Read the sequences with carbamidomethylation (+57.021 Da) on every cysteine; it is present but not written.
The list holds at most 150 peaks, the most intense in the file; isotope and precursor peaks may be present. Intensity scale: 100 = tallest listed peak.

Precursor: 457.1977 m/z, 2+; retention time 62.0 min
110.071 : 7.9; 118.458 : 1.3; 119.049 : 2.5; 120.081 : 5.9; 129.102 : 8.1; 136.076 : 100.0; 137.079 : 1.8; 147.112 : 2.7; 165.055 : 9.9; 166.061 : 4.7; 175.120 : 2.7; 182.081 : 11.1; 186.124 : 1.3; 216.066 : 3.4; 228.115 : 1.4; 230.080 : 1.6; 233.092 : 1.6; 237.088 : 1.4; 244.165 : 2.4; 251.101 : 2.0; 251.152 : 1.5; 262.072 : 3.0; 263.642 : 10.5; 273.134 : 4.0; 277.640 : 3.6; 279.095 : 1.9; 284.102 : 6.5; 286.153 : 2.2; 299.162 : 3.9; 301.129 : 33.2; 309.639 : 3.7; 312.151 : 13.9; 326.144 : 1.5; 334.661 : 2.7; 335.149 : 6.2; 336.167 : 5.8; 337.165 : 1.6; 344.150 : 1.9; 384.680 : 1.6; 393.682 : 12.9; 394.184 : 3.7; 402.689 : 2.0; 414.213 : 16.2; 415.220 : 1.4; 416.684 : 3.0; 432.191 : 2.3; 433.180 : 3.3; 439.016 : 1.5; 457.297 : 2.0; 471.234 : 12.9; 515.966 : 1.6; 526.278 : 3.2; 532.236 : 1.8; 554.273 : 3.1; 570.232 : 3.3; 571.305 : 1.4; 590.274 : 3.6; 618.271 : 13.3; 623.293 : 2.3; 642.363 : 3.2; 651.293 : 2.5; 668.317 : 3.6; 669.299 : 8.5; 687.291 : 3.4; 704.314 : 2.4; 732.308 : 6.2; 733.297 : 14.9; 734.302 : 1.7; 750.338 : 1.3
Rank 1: YHLGM[Oxidation]NY
How sure: very strong
Competing matches: none
Modified residues: oxidation on M5
Formula: C41H56N10O12S
Monoisotopic mass: 912.3800 Da
Matched intensity: 58%
Backbone bonds with an ion: 5 of 6
Protein match: 2-oxoglutarate dehydrogenase, mitochondrial (KGD1, P20967)
Organism: Saccharomyces cerevisiae
Observed mass: 912.381 Da
Annotation:
182.081: y1
301.129: b2
414.213: b3
471.234: b4
618.271: b5
309.639: b5^2
732.308: b6
279.095: y2-NH3
733.297: y6-NH3
554.273: b5-CH4SO
668.317: b6-CH4SO
273.134: a2
590.274: a5
704.314: a6
251.152: int. HL
432.191: int. LGM[Oxidation]N
110.071: immonium H
136.076: immonium Y
137.079: immonium Y isotope
415.220: b3 isotope
734.302: y6-NH3 isotope

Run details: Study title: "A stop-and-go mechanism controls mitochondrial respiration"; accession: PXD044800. The biological material was derived from Saccharomyces cerevisiae. Recorded for this sample: material: mitochondria. Protease for the digest: trypsin. Instrument of acquisition: Orbitrap Exploris 480.